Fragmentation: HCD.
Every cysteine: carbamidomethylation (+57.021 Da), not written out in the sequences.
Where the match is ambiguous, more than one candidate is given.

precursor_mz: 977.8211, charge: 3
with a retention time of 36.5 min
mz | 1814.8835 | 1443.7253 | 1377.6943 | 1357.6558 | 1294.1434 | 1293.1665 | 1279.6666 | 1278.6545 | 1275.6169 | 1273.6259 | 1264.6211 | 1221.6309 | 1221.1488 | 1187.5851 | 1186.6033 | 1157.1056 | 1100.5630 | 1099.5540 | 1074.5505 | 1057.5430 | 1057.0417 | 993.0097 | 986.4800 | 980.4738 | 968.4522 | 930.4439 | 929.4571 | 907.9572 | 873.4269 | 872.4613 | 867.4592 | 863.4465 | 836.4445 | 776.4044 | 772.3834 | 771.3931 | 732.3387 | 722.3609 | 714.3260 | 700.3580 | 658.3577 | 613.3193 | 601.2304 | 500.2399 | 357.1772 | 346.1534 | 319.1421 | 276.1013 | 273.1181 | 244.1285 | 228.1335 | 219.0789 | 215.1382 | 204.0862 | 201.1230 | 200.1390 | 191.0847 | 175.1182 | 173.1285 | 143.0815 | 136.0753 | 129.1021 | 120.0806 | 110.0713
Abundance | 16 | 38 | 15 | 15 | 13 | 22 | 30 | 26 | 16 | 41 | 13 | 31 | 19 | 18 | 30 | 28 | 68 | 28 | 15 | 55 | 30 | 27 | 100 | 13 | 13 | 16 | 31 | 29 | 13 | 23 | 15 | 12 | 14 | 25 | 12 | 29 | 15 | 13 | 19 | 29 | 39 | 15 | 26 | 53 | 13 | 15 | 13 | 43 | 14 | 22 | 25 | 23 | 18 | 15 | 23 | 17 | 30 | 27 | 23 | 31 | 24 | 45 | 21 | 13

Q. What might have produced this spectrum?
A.
1) SMGAGSGALSGAGISGGGIGLSSLGGTASIGHMR (very strong)

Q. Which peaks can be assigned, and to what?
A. 110.0713 Imm-H, 173.1285 LS-CO internal, 175.1182 y1, 191.0847 a2, 201.1230 LS internal, 219.0789 b2, 228.1335 GGI internal, 273.1181 GAGS internal, 276.1013 b3, 500.2399 y4, 601.2304 b8-H2O, 613.3193 y5, 700.3580 y6, 714.3260 b9-H2O, 722.3609 y15++, 732.3387 b9, 771.3931 y7, 907.9572 y20++, 929.4571 y9, 986.4800 y10, 993.0097 y22++, 1057.0417 y24++, 1057.5430 y24++ isotope, 1099.5540 y11, 1100.5630 y25++, 1157.1056 y26++, 1186.6033 y12, 1221.1488 y28++, 1273.6259 y13, 1293.1665 y30++, 1443.7253 y15, 1814.8835 y20

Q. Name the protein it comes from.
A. Desmoglein-1 (DSG1, Q02413), residues 983 to 1016.